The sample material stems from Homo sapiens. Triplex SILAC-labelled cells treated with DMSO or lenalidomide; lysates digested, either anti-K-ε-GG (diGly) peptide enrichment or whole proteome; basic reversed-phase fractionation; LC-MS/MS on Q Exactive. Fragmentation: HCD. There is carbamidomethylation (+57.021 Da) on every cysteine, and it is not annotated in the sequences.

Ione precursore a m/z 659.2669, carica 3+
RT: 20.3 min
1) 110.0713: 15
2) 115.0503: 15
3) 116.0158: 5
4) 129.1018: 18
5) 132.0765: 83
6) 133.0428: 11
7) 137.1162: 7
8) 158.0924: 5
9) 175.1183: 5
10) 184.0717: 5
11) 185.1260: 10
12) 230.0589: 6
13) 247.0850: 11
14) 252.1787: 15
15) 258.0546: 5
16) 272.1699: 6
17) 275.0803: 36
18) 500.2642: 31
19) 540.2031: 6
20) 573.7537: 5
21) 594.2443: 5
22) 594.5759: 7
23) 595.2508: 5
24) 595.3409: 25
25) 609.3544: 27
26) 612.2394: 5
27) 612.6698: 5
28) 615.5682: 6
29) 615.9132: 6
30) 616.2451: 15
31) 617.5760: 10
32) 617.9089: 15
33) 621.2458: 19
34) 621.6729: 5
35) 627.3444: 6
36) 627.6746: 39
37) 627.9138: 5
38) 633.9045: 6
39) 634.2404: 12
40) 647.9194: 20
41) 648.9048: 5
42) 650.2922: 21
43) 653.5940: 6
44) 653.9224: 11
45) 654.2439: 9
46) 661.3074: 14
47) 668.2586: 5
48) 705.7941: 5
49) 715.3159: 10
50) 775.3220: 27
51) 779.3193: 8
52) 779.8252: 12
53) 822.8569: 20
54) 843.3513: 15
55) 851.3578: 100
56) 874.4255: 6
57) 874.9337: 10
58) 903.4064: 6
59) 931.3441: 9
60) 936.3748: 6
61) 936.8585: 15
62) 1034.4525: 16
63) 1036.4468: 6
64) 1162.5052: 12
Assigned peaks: 110.0713 (immonium H) | 133.0428 (immonium C(cam)) | 158.0924 (y1-NH3) | 175.1183 (y1) | 247.0850 (a2) | 258.0546 (b2-NH3) | 272.1699 (y2) | 275.0803 (b2) | 500.2642 (y4) | 650.2922 (y10²⁺) | 653.5940 (parent-NH3³⁺) | 653.9224 (parent-NH3³⁺ M+1) | 705.7941 (y11-H2O²⁺) | 775.3220 (y6) | 779.3193 (y12²⁺) | 779.8252 (y12²⁺ M+1) | 822.8569 (y13²⁺) | 851.3578 (y14²⁺) | 903.4064 (y7) | 1034.4525 (y8) | 1162.5052 (y9)
Proposed sequence: NCGSEEHQMKDCPMPR
Reliability: almost certain
Mods: only the fixed ones
Explained intensity: 41%
Neutral mass: 1974.779 Da
Residues whose order the peaks leave open: N1-C2, D11-C12, P13-M14